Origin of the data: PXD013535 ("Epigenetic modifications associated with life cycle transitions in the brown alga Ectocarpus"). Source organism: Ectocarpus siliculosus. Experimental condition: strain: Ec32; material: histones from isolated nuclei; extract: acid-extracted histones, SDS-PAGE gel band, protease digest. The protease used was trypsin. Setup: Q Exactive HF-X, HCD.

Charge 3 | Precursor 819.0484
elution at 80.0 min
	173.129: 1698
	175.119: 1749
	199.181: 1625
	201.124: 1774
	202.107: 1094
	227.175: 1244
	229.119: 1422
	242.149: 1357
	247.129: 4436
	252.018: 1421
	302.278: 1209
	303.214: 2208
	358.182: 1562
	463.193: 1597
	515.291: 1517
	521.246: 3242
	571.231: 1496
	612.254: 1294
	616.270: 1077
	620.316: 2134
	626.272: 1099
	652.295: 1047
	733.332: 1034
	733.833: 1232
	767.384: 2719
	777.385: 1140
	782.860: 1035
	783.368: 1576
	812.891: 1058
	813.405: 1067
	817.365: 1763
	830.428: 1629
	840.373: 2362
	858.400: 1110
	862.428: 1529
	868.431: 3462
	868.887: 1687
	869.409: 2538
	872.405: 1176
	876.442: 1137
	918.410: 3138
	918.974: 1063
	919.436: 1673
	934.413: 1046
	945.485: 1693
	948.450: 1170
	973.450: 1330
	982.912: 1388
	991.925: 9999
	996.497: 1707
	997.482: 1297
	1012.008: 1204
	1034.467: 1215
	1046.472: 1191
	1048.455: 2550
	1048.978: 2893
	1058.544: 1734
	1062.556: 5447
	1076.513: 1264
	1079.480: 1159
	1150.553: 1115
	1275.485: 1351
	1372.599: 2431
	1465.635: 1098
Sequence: YDTVHGKYDGTVEVDGMDLILD
Confidence in the match: 90%
Mods: none | Chemical formula: C107H163N25O39S | Calculated mass: 2454.1261 Da | Error: -1.1 ppm | Bonds covered: 10 of 21 | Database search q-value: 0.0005 | Source protein: Glyceraldehyde-3-phosphate dehydrogenase (GAP, D7FSU9) | Location: 90-111 | Organism: Ectocarpus siliculosus | Neutral mass: 2454.123 Da | Termini: one end was not made by the enzyme | Order not fixed by the main ion series: Y1-H5, G6-D9, G10-E13, L21-D22
Peaks accounted for:
229.119 → y2-H2O
247.129 → y2
616.270 → b5
733.332 → b13²⁺
733.833 → b13²⁺ 13C
782.860 → b14²⁺
783.368 → b7-H2O
840.373 → b15²⁺
868.887 → b16²⁺
934.413 → b17²⁺
982.912 → b18-H2O²⁺
991.925 → b18²⁺
1048.455 → b19²⁺
1079.480 → b9
1465.635 → b13